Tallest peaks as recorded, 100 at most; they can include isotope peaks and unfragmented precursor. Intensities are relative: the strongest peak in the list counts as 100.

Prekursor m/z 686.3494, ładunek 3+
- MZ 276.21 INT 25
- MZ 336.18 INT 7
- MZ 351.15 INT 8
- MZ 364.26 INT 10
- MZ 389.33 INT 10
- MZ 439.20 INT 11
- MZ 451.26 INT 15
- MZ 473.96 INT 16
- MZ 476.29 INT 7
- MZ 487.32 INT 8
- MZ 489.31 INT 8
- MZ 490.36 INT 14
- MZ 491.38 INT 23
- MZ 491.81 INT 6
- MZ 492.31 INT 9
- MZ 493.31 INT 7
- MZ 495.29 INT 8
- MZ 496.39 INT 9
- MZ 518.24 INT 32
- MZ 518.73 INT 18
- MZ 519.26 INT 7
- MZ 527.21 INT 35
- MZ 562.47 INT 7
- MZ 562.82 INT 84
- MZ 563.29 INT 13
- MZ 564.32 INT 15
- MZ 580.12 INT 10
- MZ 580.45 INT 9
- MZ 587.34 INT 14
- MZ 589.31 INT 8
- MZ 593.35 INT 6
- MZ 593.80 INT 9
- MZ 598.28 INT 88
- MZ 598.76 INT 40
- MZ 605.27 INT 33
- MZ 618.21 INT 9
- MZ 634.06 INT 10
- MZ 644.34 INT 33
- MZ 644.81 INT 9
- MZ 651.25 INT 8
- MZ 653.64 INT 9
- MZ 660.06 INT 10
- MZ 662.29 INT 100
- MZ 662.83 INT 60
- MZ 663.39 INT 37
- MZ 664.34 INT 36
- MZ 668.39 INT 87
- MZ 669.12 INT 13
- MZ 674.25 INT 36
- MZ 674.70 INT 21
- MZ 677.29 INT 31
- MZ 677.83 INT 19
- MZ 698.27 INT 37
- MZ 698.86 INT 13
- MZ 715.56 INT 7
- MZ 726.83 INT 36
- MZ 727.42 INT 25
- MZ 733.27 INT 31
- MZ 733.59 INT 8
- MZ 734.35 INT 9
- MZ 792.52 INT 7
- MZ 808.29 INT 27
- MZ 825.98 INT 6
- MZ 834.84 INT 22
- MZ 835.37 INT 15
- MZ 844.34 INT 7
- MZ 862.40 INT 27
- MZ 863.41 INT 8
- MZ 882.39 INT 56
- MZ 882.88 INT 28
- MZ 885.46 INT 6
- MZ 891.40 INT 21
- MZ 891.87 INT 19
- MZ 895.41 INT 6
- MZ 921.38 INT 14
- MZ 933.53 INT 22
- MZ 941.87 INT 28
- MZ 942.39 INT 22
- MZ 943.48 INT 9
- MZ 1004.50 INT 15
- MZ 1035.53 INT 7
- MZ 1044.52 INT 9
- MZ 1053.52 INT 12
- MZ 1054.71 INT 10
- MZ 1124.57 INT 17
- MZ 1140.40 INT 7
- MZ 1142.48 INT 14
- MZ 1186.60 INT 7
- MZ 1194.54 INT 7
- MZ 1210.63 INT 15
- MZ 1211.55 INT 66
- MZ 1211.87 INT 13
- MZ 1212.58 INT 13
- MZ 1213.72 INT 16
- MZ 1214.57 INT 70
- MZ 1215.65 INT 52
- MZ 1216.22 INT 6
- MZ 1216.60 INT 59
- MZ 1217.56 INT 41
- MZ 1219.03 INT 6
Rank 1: (tmtpro)-TEGTTTSAAAEAGDTLTR
Match confidence: 99%
Competing matches: none close
Molecular formula: C77[13C]7H142N22[15N]2O35
Theoretical neutral mass: 2056.0245 Da
Mass error: +0.9 ppm
Intensity explained: 38%
Bond coverage: 11 of 17
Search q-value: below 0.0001
Protein: RNA-binding protein Jag (KY5_4059c, A0A291QC59)
Protein positions: 2-19
Organism: Streptomyces formicae
Fragment assignments:
276.21: y2
389.33: y3
490.36: y4
562.82: b9^2
564.32: a3
587.34: y5-H2O
589.31: b10-H2O^2
598.28: b10^2
605.27: y5
662.29: y6
662.83: b11^2
698.27: b12^2
726.83: b13^2
733.27: y7 or y15^2
825.98: b15-H2O^2
834.84: b15^2
844.34: y8-H2O
862.40: y8
863.41: y8 iso1
882.39: b16-H2O^2
891.40: b16^2
895.41: b6
933.53: y9
941.87: b17^2
1004.50: y10
1035.53: b8-H2O
1053.52: b8
1054.71: b8 iso1
1124.57: b9

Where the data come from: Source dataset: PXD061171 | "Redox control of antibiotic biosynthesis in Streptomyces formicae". In terms of species, the sample is from Streptomyces formicae. Sample conditions: material: whole-cell biomass; medium: SFM agar; time: 5 days growth. The digest was prepared with trypsin. Mass spectrometer: Orbitrap Eclipse. Fragmentation method: CID. Fragment masses are of low resolution, good to about 0.5 m/z.